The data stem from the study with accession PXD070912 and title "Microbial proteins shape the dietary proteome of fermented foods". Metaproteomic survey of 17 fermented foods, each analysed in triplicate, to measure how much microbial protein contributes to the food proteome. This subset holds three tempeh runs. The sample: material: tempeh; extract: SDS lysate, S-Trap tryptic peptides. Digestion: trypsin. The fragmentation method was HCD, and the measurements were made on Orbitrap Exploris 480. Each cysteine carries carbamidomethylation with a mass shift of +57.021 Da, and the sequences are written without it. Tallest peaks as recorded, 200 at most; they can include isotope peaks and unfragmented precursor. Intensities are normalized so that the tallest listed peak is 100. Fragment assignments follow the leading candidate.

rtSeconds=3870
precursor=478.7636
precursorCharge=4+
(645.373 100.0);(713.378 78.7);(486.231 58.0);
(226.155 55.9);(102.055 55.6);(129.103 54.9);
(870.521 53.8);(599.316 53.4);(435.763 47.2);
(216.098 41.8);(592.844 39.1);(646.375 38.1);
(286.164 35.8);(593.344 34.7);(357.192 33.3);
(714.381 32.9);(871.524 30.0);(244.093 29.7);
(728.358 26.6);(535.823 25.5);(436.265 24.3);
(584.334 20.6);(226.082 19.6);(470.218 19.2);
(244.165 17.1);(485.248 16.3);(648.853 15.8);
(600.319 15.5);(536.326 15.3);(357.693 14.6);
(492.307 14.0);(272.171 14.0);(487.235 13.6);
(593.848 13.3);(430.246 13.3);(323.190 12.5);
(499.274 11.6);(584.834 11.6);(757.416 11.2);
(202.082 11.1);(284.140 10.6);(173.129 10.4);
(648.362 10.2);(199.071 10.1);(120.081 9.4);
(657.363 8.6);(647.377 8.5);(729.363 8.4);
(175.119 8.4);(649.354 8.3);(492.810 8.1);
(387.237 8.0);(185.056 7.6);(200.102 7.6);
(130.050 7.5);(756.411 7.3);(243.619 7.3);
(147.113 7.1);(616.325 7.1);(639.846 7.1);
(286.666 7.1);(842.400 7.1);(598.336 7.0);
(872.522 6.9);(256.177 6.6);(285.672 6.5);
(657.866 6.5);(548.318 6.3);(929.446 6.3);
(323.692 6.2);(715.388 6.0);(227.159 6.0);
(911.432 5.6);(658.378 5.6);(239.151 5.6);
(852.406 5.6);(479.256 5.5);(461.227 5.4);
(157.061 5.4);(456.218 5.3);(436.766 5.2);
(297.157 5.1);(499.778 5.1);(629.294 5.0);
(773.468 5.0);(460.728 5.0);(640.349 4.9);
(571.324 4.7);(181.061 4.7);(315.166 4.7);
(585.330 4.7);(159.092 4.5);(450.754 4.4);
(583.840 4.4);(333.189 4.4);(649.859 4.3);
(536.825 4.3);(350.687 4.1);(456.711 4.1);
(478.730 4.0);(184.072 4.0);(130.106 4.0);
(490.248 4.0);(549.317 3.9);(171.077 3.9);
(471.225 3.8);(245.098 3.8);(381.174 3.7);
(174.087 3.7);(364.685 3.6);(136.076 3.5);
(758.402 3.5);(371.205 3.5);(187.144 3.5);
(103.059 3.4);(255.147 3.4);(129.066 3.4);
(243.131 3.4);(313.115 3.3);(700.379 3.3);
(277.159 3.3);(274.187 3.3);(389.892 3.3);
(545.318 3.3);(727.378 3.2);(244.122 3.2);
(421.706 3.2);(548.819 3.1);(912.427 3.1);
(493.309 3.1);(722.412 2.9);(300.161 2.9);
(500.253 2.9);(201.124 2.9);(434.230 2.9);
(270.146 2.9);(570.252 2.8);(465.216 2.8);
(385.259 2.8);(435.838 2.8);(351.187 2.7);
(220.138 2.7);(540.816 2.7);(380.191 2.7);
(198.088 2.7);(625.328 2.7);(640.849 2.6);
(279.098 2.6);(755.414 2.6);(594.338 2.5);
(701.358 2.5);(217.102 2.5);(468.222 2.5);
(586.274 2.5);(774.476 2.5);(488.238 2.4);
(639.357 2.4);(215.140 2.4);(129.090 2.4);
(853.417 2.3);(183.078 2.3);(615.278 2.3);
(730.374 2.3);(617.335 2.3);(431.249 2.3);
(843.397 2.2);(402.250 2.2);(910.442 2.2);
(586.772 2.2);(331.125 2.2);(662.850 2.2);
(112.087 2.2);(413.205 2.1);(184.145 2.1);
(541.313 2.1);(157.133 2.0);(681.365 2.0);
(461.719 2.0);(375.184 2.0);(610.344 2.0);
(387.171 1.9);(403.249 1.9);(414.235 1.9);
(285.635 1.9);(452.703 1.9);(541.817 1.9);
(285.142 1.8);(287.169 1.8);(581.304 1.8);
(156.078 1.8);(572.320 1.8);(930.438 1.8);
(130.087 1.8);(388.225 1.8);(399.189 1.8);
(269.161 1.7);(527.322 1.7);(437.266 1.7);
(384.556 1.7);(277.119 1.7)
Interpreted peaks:
y5+: 645.37
b4+: 486.23
internal-PK: 226.16
imm(E): 102.06
y7+: 870.52
b5+: 599.32
y7++: 435.76
internal-EN-CO: 216.10
y10++: 592.84
y5+ iso1: 646.38
y10++ iso1: 593.34
y7+ iso1: 871.52
internal-EN: 244.09
b6+: 728.36
y9++: 535.82
y7++ iso1: 436.27
y10-NH3++: 584.33
internal-EN-H2O: 226.08
y11-NH3++: 648.85
b5+ iso1: 600.32
y9++ iso1: 536.33
y8++: 492.31
y2+: 272.17
b4+ iso1: 487.24
y10++ iso2: 593.85
y5++: 323.19
y10-NH3++ iso1: 584.83
internal-NS: 202.08
internal-SL-CO: 173.13
y11-H2O++: 648.36
b2-NH3++: 120.08
y11++: 657.36
y5+ iso2: 647.38
b6+ iso1: 729.36
y1+: 175.12
y11-NH3++ iso1: 649.35
y8++ iso1: 492.81
y6++: 387.24
b4++: 243.62
b7+: 842.40
y7+ iso2: 872.52
b2+: 256.18
y11++ iso1: 657.87
y4+: 548.32
y5++ iso1: 323.69
internal-PK iso1: 227.16
b8-H2O+: 911.43
b2-NH3+: 239.15
b8-H2O++: 456.22
y7++ iso2: 436.77
internal-NSL-H2O: 297.16
y6+: 773.47
a5+: 571.32
internal-NSL: 315.17
y10-NH3++ iso2: 585.33
y10-H2O++: 583.84
y11-NH3++ iso2: 649.86
y9++ iso2: 536.83
b8-NH3++: 456.71
internal-NS-H2O: 184.07
y4+ iso1: 549.32
internal-EN iso1: 245.10
internal-NS-CO: 174.09
b6++: 364.69
imm(Y): 136.08
b3+: 371.21
imm(E) iso1: 103.06
y2-NH3+: 255.15
internal-ENS-H2O: 313.12
b4++ iso1: 244.12
b7++: 421.71
y8++ iso2: 493.31
b5++: 300.16
internal-SL: 201.12
b8++: 465.22
y3+: 385.26
b11-H2O++: 625.33
internal-EN-CO iso1: 217.10
b4-H2O+: 468.22
y6+ iso1: 774.48
b4+ iso2: 488.24
b7+ iso1: 843.40
internal-ENS: 331.13
imm(R-NH3): 112.09
b5-H2O+: 581.30
y7++ iso3: 437.27
Peptide call: VRN[Deamidated]DLENSLPKPYLPR (confidence 98%)
Modifications: deamidation on N3 | Molecular formula: C85H138N24O26 | Mass error: +2.0 ppm | Share of listed intensity explained: 63% | Bonds covered: 14 of 15 | Order not shown by the fragments: V1-R2